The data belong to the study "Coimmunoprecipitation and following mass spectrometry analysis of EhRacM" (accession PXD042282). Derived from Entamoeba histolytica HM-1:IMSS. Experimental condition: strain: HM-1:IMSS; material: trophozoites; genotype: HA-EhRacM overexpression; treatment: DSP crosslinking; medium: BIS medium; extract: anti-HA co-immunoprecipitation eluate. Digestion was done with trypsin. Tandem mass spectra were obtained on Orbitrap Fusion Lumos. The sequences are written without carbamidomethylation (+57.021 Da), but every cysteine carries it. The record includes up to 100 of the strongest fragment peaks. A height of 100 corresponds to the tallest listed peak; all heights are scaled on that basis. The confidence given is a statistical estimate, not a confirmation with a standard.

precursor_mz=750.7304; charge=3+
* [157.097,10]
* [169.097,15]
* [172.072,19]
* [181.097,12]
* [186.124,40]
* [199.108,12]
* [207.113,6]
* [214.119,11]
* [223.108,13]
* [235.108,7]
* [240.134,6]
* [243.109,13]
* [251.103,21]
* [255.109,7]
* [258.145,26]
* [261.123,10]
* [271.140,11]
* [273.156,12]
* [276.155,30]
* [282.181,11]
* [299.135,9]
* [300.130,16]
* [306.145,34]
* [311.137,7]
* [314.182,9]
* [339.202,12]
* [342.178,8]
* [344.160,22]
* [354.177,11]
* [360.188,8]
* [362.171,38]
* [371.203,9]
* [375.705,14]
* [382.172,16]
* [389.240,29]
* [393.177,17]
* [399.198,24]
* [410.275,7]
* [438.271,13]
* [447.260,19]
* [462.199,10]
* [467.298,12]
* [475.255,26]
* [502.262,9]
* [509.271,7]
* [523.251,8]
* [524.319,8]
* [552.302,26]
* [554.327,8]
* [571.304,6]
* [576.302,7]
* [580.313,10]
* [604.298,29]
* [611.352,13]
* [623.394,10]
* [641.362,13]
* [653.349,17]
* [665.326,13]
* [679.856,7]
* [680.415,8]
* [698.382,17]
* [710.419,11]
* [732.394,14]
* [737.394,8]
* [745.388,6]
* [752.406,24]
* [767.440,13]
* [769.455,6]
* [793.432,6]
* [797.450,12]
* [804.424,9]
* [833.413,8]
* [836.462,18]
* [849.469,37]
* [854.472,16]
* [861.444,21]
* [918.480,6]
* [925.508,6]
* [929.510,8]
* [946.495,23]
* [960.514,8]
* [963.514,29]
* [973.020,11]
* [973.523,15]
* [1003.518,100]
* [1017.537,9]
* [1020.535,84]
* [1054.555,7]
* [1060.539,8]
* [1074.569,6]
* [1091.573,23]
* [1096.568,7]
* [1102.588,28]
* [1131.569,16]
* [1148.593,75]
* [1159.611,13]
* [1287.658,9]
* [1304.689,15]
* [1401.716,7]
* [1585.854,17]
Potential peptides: {"AAYSSGKPALGVGAGNVPTYIEK": "99%"}
Chemical formula: C101H160N26O32 | Matched intensity: 73% | Backbone bonds with an ion: 17 of 22
Fragment ions:
276.155: y2
389.240: y3
552.302: y4
653.349: y5
375.705: y6^2
849.469: y7
963.514: y8
1020.535: y9
1091.573: y10
1148.593: y11
1304.689: y13
1585.854: y16
793.432: y16^2
929.510: y19^2
973.020: y20^2
1054.555: y21^2
306.145: b3
393.177: b4
665.326: b7
833.413: b9
946.495: b10
1003.518: b11
502.262: b11^2
1102.588: b12
1159.611: b13
580.313: b13^2
1287.658: b15
1401.716: b16
258.145: y2-18
732.394: y6-18
1131.569: y11-17
462.199: b5-18
571.304: b13-18^2
157.097: int. GV
169.097: int. PA
172.072: int. GN
181.097: int. PT-18
186.124: int. GK
199.108: int. PT
207.113: int. AY-28
214.119: int. NV
223.108: int. YS-28
235.108: int. AY
243.109: int. AGN
251.103: int. YS
271.140: int. GNV
273.156: int. SGK
282.181: int. PAL
300.130: int. GAGN
339.202: int. PALG
342.178: int. AGNV
344.160: int. PTY-18
360.188: int. SSGK
362.171: int. PTY
410.275: int. KPAL
438.271: int. PALGV
475.255: int. PTYI
604.298: int. PTYIE
973.523: y20^2 13C